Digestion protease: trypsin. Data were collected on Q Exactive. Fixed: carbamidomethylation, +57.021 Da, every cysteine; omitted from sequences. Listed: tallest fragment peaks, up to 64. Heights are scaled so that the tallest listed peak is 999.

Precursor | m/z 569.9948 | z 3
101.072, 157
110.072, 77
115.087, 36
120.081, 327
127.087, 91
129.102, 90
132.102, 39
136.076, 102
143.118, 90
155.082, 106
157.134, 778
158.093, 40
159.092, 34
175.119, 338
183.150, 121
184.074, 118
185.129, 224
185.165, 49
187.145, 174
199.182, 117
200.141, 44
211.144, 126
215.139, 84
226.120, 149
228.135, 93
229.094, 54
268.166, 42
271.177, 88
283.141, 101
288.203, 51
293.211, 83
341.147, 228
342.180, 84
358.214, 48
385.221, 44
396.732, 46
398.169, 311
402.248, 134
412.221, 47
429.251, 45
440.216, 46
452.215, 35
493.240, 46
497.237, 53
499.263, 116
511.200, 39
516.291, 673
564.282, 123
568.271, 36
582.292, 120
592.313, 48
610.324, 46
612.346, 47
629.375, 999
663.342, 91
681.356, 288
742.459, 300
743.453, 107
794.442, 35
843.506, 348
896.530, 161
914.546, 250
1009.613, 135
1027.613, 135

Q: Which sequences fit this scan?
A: AIGPQDVLATLLNNLR
Chance of being right: 0.99

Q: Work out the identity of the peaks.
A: y5 (629.38) | a2 (157.13) | y4 (516.29) | y7 (843.51) | y1 (175.12) | int GPQD (398.17) | y6 (742.46) | b7 (681.36) | y8 (914.55) | int PQD (341.15) | b2 (185.13) | int TL-CO (187.15) | y8-H2O (896.53) | imm Q (101.07) | int PQ (226.12) | y9-H2O (1009.61) | y3 (402.25) | b6-H2O (564.28) | b6 (582.29) | y4-NH3 (499.26) | int GP (155.08) | int GPQ (283.14) | int LN (228.14) | b7-H2O (663.34) | int GP-CO (127.09) | y2-NH3 (271.18) | int LNN (342.18) | int TL (215.14) | int NN (229.09) | y2 (288.20) | y5-NH3 (612.35) | int PQDV (440.22) | int LN-CO (200.14) | y3-NH3 (385.22) | int IGP (268.17) | y1-NH3 (158.09) | b8 (794.44)

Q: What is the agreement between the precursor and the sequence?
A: Calculation gives m/z 569.9966, hence an error of -3.1 ppm.

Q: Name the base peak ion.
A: What appears at m/z 629.375 is y5, namely the last 5 residues (LNNLR), charge 1+.